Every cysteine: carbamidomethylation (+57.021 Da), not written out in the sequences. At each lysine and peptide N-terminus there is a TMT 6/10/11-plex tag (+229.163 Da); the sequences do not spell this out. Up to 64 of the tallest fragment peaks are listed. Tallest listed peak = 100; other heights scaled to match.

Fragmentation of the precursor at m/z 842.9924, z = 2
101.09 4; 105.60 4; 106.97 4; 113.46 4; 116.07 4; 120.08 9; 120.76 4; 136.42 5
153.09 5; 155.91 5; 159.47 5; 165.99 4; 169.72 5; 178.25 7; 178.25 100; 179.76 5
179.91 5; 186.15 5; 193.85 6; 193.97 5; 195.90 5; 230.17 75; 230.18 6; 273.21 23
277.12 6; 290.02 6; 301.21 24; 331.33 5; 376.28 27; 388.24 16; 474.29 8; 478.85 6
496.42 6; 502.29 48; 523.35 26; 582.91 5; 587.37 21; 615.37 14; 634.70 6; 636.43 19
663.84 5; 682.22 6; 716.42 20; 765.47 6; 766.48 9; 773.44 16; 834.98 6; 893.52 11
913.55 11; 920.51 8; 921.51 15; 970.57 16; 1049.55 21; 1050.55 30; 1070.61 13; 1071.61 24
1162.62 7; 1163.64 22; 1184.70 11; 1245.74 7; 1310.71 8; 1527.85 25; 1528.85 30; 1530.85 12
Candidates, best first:
1) ASNITGFELFK (very strong)
Mods: only the fixed ones | Calculated monoisotopic mass: 1683.9602 Da | Precursor error: +6.0 ppm | Explained intensity: 45% | Bonds covered: 10 of 10 | Order taken from the database: none
Ion assignments:
120.08,F immonium
230.17,tag ion
273.21,a(1)
301.21,b(1)
376.28,y(1)
388.24,b(2)
474.29,a(3)
502.29,b(3)
523.35,y(2)
587.37,a(4)
615.37,b(4)
636.43,y(3)
716.42,b(5)
765.47,y(4)
773.44,b(6)
920.51,b(7)
1049.55,b(8)
1070.61,y(7)

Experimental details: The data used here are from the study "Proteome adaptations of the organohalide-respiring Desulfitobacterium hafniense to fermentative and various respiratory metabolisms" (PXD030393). The sample comes from Desulfitobacterium hafniense DCB-2. The sample: strain: DCB-2; material: cells; extract: OFF-Gel peptide fraction; fraction: 06. Proteins were subjected to digestion with trypsin. Fragmentation: HCD; instrument: Orbitrap Fusion Lumos.